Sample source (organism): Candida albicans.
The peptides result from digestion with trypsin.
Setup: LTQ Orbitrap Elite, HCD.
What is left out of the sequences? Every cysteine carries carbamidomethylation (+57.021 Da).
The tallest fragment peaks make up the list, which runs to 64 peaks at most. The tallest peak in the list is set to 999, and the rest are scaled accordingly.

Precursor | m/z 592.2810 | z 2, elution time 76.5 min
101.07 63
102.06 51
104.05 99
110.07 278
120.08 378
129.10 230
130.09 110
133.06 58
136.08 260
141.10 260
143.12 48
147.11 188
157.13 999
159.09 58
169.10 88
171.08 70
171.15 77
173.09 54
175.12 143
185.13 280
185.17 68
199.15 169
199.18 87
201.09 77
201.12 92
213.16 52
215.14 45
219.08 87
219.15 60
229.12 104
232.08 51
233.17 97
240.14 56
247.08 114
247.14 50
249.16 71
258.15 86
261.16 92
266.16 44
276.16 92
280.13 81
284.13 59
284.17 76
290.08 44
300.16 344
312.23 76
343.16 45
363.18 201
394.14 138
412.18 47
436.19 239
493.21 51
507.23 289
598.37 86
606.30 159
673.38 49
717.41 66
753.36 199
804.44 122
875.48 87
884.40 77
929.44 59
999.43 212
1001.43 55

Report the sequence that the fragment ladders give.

The precursor, m/z 592.2810 with charge state 2+, has neutral mass 1182.547 Da.

y series read C-terminus first; origin at water plus a proton (19.018):
y1 147.11: +128.09 = K
y2 276.16: +129.05 = E
y3 436.19: +160.03 = C(+57.02)
y4 507.23: +71.04 = A
y5 606.30: +99.07 = V
y6 753.36: +147.06 = F
y7 884.40: +131.04 = M
y8 999.43: +115.03 = D
Last y -> MH+ (whole peptide): 184.12 = a gap that could be A + L/I

In the b series, reading runs from the N-terminus and begins at a proton (1.007):
b2 185.13: +184.12 = a gap that could be A + L/I
b3 300.16: +115.03 = D

Reading, N- to C-terminus: (184.12 Da)DMFVACEK (unresolved stretches are given as masses).

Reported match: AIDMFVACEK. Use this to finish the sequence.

Gap 184.12 -> AI (184.121)
Its calculated mass is 1182.541 Da, and the precursor gives 1182.547.

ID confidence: very strong
Ion assignments:
a2	157.13
immonium F	120.08
b3	300.16
y4	507.23
b2	185.13
y3	436.19
y1-H2O	129.10
y8	999.43
y6	753.36
y1	147.11
y5	606.30
DMF internal	394.14
DM internal	247.08
y1-NH3	130.09
ID internal	229.12
immonium M	104.05
ID-CO internal	201.12
y2	276.16
DM-CO internal	219.08
y2-H2O	258.15
y7	884.40
FV-CO internal	219.15
AC internal	232.08
DMFV internal	493.21
immonium E	102.06
FV internal	247.14
CE internal	290.08